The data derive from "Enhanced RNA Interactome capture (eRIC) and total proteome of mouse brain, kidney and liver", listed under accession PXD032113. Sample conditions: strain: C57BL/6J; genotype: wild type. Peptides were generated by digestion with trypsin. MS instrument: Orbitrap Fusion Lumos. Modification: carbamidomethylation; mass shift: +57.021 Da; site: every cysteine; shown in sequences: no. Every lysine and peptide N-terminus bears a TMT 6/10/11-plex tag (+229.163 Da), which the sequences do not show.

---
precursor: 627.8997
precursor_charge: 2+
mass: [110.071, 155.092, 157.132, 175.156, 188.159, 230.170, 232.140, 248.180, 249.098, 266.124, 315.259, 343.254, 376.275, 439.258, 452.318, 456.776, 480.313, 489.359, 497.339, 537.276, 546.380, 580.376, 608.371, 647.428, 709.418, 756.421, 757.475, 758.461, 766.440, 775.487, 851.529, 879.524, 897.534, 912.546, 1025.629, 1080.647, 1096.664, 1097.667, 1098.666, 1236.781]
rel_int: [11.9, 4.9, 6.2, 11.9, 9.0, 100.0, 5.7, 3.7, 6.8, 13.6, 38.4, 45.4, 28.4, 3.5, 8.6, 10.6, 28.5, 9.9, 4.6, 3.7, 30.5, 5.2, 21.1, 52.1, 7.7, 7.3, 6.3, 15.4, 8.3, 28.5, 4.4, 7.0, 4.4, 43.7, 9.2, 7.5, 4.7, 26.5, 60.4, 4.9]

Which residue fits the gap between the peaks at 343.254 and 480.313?
With a residue mass of 137.059, histidine (H) matches the gap of 137.059.

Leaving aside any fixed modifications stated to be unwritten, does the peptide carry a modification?
No reportable modification.

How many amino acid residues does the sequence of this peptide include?
It contains 7 residues.

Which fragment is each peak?
110.071 (immonium H) | 230.170 (whole tag) | 266.124 (int(HQ)) | 315.259 (a(1)) | 343.254 (b(1)) | 376.275 (y(1)) | 452.318 (a(2)) | 456.776 (y(6)(2+)) | 480.313 (b(2)) | 489.359 (y(2)) | 546.380 (y(3)) | 580.376 (a(3)) | 608.371 (b(3)) | 647.428 (y(4)) | 709.418 (b(4)) | 757.475 (y(5)-H2O) | 758.461 (y(5)-NH3) | 766.440 (b(5)) | 775.487 (y(5)) | 851.529 (a(6)) | 879.524 (b(6)) | 912.546 (y(6))

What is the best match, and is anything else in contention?
IHQTGLK - confident, 99%